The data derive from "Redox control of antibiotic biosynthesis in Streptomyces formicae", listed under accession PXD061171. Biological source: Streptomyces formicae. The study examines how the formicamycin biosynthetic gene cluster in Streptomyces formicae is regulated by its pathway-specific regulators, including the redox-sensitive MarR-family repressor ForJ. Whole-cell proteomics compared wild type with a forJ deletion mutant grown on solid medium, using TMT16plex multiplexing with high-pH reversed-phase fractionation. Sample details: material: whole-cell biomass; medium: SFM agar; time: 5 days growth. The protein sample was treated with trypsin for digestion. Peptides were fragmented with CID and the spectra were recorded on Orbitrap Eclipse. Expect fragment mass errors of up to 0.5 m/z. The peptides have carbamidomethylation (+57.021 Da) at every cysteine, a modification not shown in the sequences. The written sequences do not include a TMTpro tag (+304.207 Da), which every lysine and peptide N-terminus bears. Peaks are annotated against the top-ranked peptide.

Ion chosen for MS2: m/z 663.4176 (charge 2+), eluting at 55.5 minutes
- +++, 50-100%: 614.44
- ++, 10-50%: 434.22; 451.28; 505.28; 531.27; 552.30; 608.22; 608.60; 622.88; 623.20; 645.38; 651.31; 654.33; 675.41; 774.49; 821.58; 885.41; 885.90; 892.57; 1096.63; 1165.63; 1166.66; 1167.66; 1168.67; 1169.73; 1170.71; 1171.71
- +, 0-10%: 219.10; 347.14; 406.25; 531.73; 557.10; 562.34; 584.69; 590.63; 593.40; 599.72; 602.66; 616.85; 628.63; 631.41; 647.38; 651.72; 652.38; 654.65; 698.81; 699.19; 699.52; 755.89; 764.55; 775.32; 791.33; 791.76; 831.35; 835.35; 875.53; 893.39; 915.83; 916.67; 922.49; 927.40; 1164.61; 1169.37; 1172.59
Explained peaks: 406.25 a1, 434.22 b1, 451.28 y1, 505.28 b2, 552.30 y2, 562.34 b3, 647.38 a4, 651.31 y3, 654.33 prec-H2O^2+, 675.41 b4, 764.55 y4, 774.49 b5, 775.32 b5 isotope, 821.58 y5, 875.53 b6, 892.57 y6, 893.39 y6 isotope
Peptide matches:
1) EAGLVTK: 0.99
Mods: only the fixed ones
Formula: C47[13C]14H106N10[15N]4O17
Calculated mass: 1324.8211 Da
Error: -0.4 ppm
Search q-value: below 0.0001
Neutral mass: 1324.821 Da
Residues the ladder does not order: none